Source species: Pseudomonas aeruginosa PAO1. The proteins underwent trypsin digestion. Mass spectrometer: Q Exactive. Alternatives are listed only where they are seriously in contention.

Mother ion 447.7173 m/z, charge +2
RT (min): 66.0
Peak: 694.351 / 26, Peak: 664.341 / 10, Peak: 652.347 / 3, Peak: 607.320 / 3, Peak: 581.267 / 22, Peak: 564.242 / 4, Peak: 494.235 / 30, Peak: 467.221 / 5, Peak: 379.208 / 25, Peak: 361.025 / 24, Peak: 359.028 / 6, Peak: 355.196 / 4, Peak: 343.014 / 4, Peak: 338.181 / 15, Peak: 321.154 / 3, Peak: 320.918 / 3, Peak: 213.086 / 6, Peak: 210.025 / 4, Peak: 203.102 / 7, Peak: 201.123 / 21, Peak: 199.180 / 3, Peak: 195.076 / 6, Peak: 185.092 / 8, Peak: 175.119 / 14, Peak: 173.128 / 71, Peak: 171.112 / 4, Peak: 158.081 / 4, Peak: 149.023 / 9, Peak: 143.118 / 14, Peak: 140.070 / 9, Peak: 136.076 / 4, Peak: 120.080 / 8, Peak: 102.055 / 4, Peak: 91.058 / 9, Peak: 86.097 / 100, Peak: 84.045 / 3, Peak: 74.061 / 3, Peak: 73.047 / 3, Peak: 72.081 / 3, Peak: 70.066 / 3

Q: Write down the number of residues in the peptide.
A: Residues: 8.

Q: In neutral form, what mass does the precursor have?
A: It is 893.420 Da, since (m/z − 1.00728) × 2 gives that value.

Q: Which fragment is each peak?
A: 175.119: y1 +R, 379.208: y3 +GF, 494.235: y4 +D, 607.320: y5 +L, 664.341: y6 +G, 213.086: b2-H2O, 102.055: a1, 203.102: a2, 143.118: internal GL-CO, 171.112: internal GL, 74.061: imm T, 84.045: imm E-H2O, 86.097: imm L/I, 120.080: imm F

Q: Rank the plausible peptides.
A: ETGLDGFR
How sure: 90%

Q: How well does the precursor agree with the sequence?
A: Error -4.7 ppm vs. calculated m/z 447.7194.

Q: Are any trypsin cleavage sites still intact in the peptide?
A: No.

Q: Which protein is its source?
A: Trigger factor (tig, Q9I2U2), residues 260 to 267.

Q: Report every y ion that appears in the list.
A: y1, y3, y4, y5 and y6.